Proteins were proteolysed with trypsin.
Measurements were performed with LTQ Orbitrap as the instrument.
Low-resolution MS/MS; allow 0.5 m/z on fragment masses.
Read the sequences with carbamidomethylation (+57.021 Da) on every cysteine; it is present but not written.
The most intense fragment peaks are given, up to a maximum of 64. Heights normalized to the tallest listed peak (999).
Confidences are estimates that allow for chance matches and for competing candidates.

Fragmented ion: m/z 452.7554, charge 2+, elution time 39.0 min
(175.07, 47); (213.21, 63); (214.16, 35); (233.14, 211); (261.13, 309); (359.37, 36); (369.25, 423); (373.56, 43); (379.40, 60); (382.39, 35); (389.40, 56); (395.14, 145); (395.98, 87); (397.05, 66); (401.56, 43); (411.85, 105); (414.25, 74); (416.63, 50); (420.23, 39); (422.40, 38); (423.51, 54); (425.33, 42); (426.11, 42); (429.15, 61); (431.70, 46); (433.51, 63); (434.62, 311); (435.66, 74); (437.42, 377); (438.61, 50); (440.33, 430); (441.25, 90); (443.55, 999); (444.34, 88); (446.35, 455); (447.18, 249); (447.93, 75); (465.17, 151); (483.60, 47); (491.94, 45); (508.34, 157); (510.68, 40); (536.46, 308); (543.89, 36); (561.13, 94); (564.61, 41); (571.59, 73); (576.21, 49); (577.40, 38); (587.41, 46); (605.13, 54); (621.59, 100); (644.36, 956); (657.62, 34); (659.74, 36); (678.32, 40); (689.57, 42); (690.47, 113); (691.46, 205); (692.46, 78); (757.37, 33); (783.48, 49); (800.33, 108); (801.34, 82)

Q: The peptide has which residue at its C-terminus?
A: R (arginine).

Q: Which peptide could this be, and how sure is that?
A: FLGFAPPR [99%]

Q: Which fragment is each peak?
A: 175.07 is y1, 369.25 is y3, 440.33 is y4, 587.41 is y5, 644.36 is y6, 757.37 is y7, 261.13 is b2, 465.17 is b4, 233.14 is a2, 508.34 is a5, 443.55 is prec-18^2, 441.25 is y4 13C

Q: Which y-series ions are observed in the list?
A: y1, y3, y4, y5, y6 and y7.

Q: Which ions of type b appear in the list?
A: b2 and b4.